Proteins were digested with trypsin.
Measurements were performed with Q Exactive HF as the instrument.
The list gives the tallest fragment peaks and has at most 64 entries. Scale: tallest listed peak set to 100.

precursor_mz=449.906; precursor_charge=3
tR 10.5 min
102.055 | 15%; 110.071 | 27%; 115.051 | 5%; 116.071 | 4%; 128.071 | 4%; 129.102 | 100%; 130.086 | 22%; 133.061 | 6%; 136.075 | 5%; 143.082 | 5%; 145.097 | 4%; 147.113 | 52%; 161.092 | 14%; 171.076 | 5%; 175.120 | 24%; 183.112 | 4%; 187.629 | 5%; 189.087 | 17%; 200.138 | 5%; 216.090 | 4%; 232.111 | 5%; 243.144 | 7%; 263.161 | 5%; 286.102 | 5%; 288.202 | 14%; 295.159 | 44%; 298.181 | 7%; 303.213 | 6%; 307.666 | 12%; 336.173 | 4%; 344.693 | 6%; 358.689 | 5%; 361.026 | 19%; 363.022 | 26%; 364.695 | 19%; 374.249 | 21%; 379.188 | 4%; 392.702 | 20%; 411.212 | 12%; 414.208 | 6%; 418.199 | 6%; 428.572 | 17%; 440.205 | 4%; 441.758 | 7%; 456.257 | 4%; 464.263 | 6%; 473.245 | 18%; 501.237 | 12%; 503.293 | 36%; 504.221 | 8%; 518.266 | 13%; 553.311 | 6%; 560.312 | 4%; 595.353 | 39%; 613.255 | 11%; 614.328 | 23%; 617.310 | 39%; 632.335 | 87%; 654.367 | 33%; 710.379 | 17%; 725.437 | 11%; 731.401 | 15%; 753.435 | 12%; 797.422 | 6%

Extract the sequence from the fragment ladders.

The precursor m/z of 449.906 at charge 3+ translates to a neutral mass of 1346.696 Da.

Reading the y ions from the C-terminus, with water plus a proton (19.018) as the start:
y1 175.120: +156.102 = R
y2 303.213: +128.093 = K
y3 374.249: +71.036 = A
y4 503.293: +129.044 = E
y5 632.335: +129.042 = E
y6 731.401: +99.066 = V
MH+ - last y ion: 616.30 = residues not identified by this step

From the N-terminus, the b series, with one proton (1.007) as its origin:
b(n) 115.051: +114.044 = a gap consistent with N, or G + G
b(n) 504.221: +389.170 = residues not identified by this step
b(n) 617.310: +113.089 = L/I

Partial sequence: {114.044}{389.170}LVEEAKR. Mass does not tell L from I, so L stands for either.

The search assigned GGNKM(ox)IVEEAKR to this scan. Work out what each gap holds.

- GG: calculated 114.043, observed 114.044
- NKM(ox): calculated 389.173, observed 389.170
The whole peptide comes to 1346.698 Da, against 1346.696 measured.

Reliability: 99%
Peak assignments: 175.12 y1 | 303.21 y2 | 374.25 y3 | 187.63 y3^2 | 503.29 y4 | 632.34 y5 | 731.40 y6 | 560.31 y9^2 | 115.05 b2 | 504.22 b5 | 617.31 b6 | 358.69 b7^2 | 243.14 y4-H2O^2 | 614.33 y5-H2O | 307.67 y5-H2O^2 | 553.31 b6-CH4SO | 414.21 b8-H2O^2 | 428.57 precursor-CH4SO^3 | 102.06 immonium E